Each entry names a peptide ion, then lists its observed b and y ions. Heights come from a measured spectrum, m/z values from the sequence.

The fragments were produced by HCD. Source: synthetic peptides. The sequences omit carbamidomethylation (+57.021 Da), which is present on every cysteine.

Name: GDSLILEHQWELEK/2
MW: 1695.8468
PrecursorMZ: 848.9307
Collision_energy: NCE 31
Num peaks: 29
147.113 34 y1
173.056 8 b2
260.088 68 b3
276.155 25 y2
373.172 63 b4
389.239 29 y3
485.243 12 y7++
486.256 32 b5
518.282 17 y4
549.764 3 y8++
599.340 5 b6
606.306 25 y9++
662.848 20 y10++
704.361 37 y5
719.390 9 y11++
728.383 4 b7
762.906 23 y12++
820.420 3 y13++
832.420 28 y6
865.441 12 b8
969.479 72 y7
993.500 24 b9
1098.521 61 y8
1179.579 17 b10
1211.605 100 y9
1308.622 34 b11
1324.690 34 y10
1421.706 11 b12
1550.749 8 b13

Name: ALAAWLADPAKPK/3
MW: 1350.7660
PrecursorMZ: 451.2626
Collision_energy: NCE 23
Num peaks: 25
147.113 1 y1
185.128 25 b2
244.166 6 y2
256.166 9 b3
270.679 7 y5++
327.203 3 b4
328.192 2 y6++
363.711 2 y7++
372.261 1 y3
420.253 5 y8++
443.298 1 y4
513.282 23 b5
513.293 23 y9++
540.350 15 y5
548.811 19 y10++
554.811 5 b11++
584.330 100 y11++
626.366 3 b6
640.872 6 y12++
655.377 6 y6
697.403 1 b7
726.414 11 y7
812.430 1 b8
839.499 5 y8
1025.578 1 y9

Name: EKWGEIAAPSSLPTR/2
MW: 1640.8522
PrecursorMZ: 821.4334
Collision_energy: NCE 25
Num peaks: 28
175.119 2 y1
258.145 12 b2
276.167 1 y2
373.219 20 y3
444.224 26 b3
486.303 3 y4
501.246 5 b4
573.336 2 y5
630.288 15 b5
660.367 3 y6
683.854 1 b13++
692.865 11 y13++
743.372 21 b6
756.912 15 y14++
757.420 100 y7
814.409 18 b7
828.457 51 y8
885.446 29 b8
899.495 72 y9
982.499 1 b9
1012.579 31 y10
1069.531 1 b10
1141.621 9 y11
1156.563 1 b11
1198.643 33 y12
1269.647 5 b12
1366.700 1 b13
1384.722 29 y13

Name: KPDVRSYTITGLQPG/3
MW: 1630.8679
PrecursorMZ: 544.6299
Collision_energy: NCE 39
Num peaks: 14
173.092 100 y2
226.155 2 b2
341.182 1 b3
474.251 6 b8++
530.793 4 b9++
572.304 2 y6
581.317 3 b10++
596.352 2 b5
609.828 15 b11++
666.370 3 b12++
947.495 3 b8
1060.579 2 b9
1218.648 8 b11
1331.732 3 b12

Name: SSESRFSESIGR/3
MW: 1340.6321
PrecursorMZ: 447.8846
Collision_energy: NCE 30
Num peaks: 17
175.071 14 b2
175.119 8 y1
216.632 2 y4++
232.140 7 y2
324.669 1 y6++
345.224 5 y3
398.203 1 y7++
432.257 15 y4
476.254 6 y8++
519.770 48 y9++
547.247 2 b5
561.299 6 y5
584.291 100 y10++
627.807 48 y11++
648.331 4 y6
781.348 2 b7
795.400 3 y7

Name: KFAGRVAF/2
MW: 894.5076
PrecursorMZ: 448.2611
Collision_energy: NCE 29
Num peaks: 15
166.086 4 y1
237.123 1 y2
276.171 5 b2
280.669 1 b5++
330.203 1 b6++
347.208 1 b3
365.722 6 b7++
384.214 2 y7++
492.293 1 y4
549.314 10 y5
560.330 1 b5
620.352 72 y6
659.399 1 b6
730.436 2 b7
767.420 100 y7

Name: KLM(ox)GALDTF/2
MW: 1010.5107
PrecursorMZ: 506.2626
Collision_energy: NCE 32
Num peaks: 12
166.086 100 y1
242.186 3 b2
259.144 1 b5++
267.134 35 y2
373.199 1 b7++
389.222 4 b3
423.723 2 b8++
446.243 3 b4
517.280 25 b5
630.364 26 b6
745.391 49 b7
846.439 13 b8

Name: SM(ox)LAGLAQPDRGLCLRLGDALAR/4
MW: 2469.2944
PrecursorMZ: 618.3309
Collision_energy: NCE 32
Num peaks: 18
175.119 4 y1
235.075 29 b2
348.159 13 b3
419.196 1 b4
430.277 7 y4
490.949 4 y13+++
561.642 3 y15+++
589.301 1 b6
602.326 15 y6
604.328 3 y16+++
628.007 10 y17+++
657.869 1 y12++
665.702 6 y18+++
684.709 55 y19+++
708.388 80 y20+++
715.410 1 y7
735.920 3 y13++
746.083 100 y21+++

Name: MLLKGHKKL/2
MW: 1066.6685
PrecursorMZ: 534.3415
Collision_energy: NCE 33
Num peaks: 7
245.132 100 b2
260.197 65 y2
412.279 64 y7++
468.794 69 b8++
710.467 41 y6
808.486 39 b7
823.551 67 y7

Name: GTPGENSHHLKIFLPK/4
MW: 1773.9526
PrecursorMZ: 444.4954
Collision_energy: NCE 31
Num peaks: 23
147.113 19 y1
159.076 37 b2
244.166 100 y2
252.663 1 y4++
256.129 1 b3
309.205 2 y5++
332.552 4 y8+++
357.250 13 y3
373.252 1 y6++
429.794 4 y7++
445.263 1 y11+++
488.277 1 y12+++
498.324 17 y8++
504.318 17 y4
507.284 13 y13+++
539.635 45 y14+++
566.853 5 y9++
667.391 11 y11++
731.912 5 y12++
745.497 11 y6
760.423 30 y13++
858.581 8 y7
995.640 4 y8

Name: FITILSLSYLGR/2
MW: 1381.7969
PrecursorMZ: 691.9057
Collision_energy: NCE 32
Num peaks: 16
175.119 6 y1
232.140 6 y2
261.160 33 b2
345.224 4 y3
362.207 33 b3
475.292 10 b4
508.288 13 y4
588.376 2 b5
595.320 34 y5
675.408 1 b6
708.404 43 y6
795.436 100 y7
908.520 69 y8
1021.604 21 y9
1122.652 61 y10
1235.736 1 y11

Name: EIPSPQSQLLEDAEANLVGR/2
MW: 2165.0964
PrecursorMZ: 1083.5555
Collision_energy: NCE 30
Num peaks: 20
175.119 33 y1
232.140 66 y2
331.209 30 y3
427.219 26 b4
444.293 24 y4
558.336 33 y5
629.373 56 y6
652.330 30 b6
758.416 23 y7
829.453 100 y8
867.421 29 b8
870.450 44 y16++
944.480 62 y9
980.505 19 b9
1073.522 91 y10
1186.606 75 y11
1299.690 60 y12
1427.749 31 y13
1514.781 64 y14
1739.892 77 y16

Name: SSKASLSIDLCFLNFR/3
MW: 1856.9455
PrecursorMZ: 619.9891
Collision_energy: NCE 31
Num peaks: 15
175.119 15 y1
322.187 7 y2
428.710 6 y6++
436.230 36 y3
445.235 17 b9++
485.252 7 y7++
549.314 59 y4
574.320 17 b6
661.352 30 b7
696.383 87 y5
774.436 7 b8
856.413 100 y6
889.463 53 b9
969.497 16 y7
1084.524 23 y8